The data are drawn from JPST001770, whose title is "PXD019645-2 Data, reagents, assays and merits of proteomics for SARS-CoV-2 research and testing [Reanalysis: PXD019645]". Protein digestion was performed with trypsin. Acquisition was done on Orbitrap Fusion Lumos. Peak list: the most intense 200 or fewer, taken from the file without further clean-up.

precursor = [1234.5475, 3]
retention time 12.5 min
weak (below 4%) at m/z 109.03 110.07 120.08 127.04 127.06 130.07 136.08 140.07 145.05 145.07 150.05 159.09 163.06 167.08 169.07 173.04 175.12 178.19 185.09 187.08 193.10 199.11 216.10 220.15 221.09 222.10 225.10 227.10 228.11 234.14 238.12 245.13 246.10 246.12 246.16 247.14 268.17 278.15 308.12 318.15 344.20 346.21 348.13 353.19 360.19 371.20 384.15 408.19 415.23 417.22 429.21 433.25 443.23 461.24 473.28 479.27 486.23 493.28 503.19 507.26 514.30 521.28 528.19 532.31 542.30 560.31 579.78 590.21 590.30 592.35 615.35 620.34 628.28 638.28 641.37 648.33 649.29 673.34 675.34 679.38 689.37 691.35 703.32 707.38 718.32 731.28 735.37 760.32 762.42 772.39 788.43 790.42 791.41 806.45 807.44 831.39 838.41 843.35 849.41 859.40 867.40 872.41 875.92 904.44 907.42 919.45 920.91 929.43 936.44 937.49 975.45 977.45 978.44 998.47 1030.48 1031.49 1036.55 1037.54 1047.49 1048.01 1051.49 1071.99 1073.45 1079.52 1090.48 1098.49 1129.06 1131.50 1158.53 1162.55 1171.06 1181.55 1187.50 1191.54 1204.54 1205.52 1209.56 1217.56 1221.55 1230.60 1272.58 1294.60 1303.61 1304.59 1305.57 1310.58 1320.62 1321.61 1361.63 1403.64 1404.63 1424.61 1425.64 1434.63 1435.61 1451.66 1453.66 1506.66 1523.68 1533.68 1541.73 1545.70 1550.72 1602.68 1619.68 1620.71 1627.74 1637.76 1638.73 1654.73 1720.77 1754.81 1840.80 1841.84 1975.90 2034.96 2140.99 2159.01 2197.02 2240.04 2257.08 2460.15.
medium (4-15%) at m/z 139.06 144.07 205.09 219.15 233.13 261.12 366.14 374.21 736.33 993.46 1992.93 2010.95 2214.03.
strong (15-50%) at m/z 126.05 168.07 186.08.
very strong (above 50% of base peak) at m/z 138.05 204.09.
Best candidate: VFPYISVMVNNGSLSYDHSK plus an N-glycan near 1445 Da; its composition is open
Confidence in the match: good, 90%
Neutral mass: 3700.621 Da
Assignments: 110.07: imm H, 120.08: imm F, 136.08: imm Y, 138.05: HexNAc fragment oxonium, 139.06: HexNAc fragment oxonium iso1, 144.07: HexNAc fragment oxonium, 145.07: HexNAc fragment oxonium iso1, 168.07: HexNAc-2H2O oxonium, 169.07: HexNAc-2H2O oxonium iso1, 186.08: HexNAc-H2O oxonium, 187.08: HexNAc-H2O oxonium iso1, 204.09: HexNAc oxonium, 205.09: HexNAc oxonium iso1, 219.15: a2, 220.15: a2 iso1, 225.10: int. HS, 233.13: int. PY-CO, 245.13: int. FP, 247.14: b2, 261.12: int. PY, 318.15: int. SVM, 344.20: b3, 353.19: y3-H2O, 366.14: HexHexNAc oxonium, 371.20: y3, 374.21: int. PYI, 408.19: int. FPY, 417.22: int. SVMV, 461.24: int. PYIS, 479.27: a4, 486.23: y4, 503.19: int. SYDH, 507.26: b4, 521.28: int. FPYI, 528.19: Hex2HexNAc oxonium, 560.31: int. PYISV, 592.35: a5, 620.34: b5, 649.29: y5, 679.38: a6, 689.37: b6-H2O, 691.35: int. PYISVM, 707.38: b6, 736.33: y6, 788.43: b7-H2O, 806.45: b7, 849.41: y7, 936.44: y8, 937.49: b8, 993.46: y9, 1047.49: b19-NH3 2+, 1129.06: Y0 2+, 1204.54: y11-NH3, 1221.55: y11, 1230.60: Y1 2+, 1320.62: y12, 1321.61: y12 iso1, 1434.63: y13-NH3, 1451.66: y13, 1533.68: y14-NH3, 1620.71: y15-NH3, 1637.76: y15, 1992.93: y18-H2O, 2010.95: y18, 2257.08: Y0, 2460.15: Y1